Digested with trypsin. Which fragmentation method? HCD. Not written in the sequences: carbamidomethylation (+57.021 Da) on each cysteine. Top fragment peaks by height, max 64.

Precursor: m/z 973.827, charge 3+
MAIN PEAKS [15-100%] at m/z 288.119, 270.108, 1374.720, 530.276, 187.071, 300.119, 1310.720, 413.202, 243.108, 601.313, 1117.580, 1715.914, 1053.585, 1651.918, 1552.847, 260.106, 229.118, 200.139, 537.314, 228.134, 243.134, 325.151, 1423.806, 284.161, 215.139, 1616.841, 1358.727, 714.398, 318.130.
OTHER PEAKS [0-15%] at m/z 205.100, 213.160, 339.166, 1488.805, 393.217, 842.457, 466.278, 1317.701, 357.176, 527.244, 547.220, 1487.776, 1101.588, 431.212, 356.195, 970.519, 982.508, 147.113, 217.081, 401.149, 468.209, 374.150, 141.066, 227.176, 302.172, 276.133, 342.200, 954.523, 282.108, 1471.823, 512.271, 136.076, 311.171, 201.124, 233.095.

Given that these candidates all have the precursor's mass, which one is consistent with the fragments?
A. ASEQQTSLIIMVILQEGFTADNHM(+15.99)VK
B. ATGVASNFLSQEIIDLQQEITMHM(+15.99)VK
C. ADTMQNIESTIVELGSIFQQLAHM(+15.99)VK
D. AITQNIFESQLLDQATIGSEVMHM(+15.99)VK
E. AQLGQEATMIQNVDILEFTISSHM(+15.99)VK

C, which is ADTMQNIESTIVELGSIFQQLAHM(+15.99)VK.

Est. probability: 0.99
Ion assignments: 147.11 y1; 187.07 b2; 270.11 b3-H2O; 284.16 STI-H2O internal; 288.12 b3; 300.12 EST-H2O internal; 302.17 STI internal; 318.13 EST internal; 339.17 NIE-H2O internal; 342.20 IVE internal; 356.20 QNI internal; 357.18 NIE internal; 374.15 MQN internal; 393.22 y3; 401.15 b4-H2O; 431.21 IEST internal; 466.28 y4-CH4SO; 530.28 y4; 537.31 y5-CH4SO; 547.22 b5; 601.31 y5; 714.40 y6; 842.46 y7; 970.52 y8; 1053.59 y9-CH4SO; 1117.58 y9; 1310.72 y12-CH4SO; 1317.70 y11; 1374.72 y12; 1423.81 y13-CH4SO; 1552.85 y14-CH4SO; 1616.84 y14; 1651.92 y15-CH4SO; 1715.91 y15